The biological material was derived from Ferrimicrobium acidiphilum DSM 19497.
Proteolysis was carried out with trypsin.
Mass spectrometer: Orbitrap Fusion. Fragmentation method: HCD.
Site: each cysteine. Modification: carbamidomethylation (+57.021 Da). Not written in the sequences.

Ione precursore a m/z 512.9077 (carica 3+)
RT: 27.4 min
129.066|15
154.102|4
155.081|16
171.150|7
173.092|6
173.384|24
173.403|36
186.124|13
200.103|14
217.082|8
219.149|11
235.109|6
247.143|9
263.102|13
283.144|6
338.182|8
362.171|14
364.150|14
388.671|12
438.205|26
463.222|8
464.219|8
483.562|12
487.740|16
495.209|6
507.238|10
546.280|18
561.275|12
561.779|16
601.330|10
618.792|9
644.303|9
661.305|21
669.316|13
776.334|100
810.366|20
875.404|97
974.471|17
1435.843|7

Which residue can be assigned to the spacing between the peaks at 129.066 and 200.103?
Between the peaks lies a gap of 71.037, matching alanine (A), for which the residue mass is 71.037.

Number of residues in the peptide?
It has 14 residues.

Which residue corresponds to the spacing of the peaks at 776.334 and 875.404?
Taking the difference yields 99.070, in agreement with valine (V), residue mass 99.068.

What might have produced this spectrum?
AGATDFVVN[Deamidated]DAHYR (confidence 99%)

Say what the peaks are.
338.182 = y(2), 546.280 = y(4), 661.305 = y(5), 776.334 = y(6), 388.671 = y(6)^2+, 875.404 = y(7), 438.205 = y(7)^2+, 974.471 = y(8), 487.740 = y(8)^2+, 561.275 = y(9)^2+, 618.792 = y(10)^2+, 669.316 = y(11)^2+, 129.066 = b(2), 200.103 = b(3), 283.144 = b(4)-18, 644.303 = b(7)-18, 507.238 = prec-17^3+, 155.081 = int AT-18, 173.092 = int AT, 217.082 = int TD, 219.149 = int FV-28, 235.109 = int DF-28, 247.143 = int FV, 263.102 = int DF, 362.171 = int DFV, 364.150 = int TDF, 463.222 = int TDFV, 561.779 = y(9)^2+ iso1

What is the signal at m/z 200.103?
The annotation at m/z 200.103 is b(3), which stands for the first 3 residues (AGA), charge 1+.

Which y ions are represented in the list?
y2, y4, y5, y6, y7, y8, y9, y10 and y11.

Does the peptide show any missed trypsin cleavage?
None.